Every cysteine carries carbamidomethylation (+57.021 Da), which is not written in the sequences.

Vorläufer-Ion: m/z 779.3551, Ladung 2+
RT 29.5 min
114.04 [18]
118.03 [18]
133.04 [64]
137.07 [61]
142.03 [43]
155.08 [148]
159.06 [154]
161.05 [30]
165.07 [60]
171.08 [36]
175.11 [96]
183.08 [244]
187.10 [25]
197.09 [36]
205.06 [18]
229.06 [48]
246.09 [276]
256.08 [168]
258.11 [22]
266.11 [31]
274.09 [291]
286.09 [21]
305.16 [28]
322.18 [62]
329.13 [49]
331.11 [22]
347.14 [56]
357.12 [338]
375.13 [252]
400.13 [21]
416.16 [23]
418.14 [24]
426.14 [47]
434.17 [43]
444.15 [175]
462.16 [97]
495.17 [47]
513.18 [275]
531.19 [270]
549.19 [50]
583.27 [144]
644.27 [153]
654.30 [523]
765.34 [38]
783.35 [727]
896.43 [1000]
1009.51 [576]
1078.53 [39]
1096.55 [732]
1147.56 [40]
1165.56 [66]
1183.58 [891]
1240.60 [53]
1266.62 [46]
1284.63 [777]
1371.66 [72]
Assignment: [Delta:H(2)C(2)]-CSTSSLLEACTFR (fairly confident, 90%)
Modifications: an acetaldehyde adduct on the N-terminus | Calculated monoisotopic mass: 1556.6963 Da | Backbone bonds with an ion: 9 of 12 | Species: Homo sapiens | Order taken from the database: C10-R13
Labelled peaks: {"y4": 583.27, "y5": 654.30, "y6": 783.35, "y7": 896.43, "y8": 1009.51, "y9": 1096.55, "y10": 1183.58, "y11": 1284.63, "y12": 1371.66, "b2": 274.09, "b3": 375.13, "b4": 462.16, "b5": 549.19, "y2-NH3": 305.16, "y6-H2O": 765.34, "y9-H2O": 1078.53, "y10-H2O": 1165.56, "y11-H2O": 1266.62, "b2-H2O": 256.08, "b3-H2O": 357.12, "b4-H2O": 444.15, "b5-H2O": 531.19, "b6-H2O": 644.27, "a1": 159.06, "a2": 246.09, "a3": 347.14, "a4": 434.17, "C(cam) immonium": 133.04}

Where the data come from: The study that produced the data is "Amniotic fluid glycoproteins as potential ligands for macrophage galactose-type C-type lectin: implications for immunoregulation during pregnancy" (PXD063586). This one is from Homo sapiens. Conditions of this sample: material: amniotic fluid. The peptides come from proteins digested with trypsin. Run on Orbitrap Exploris 480.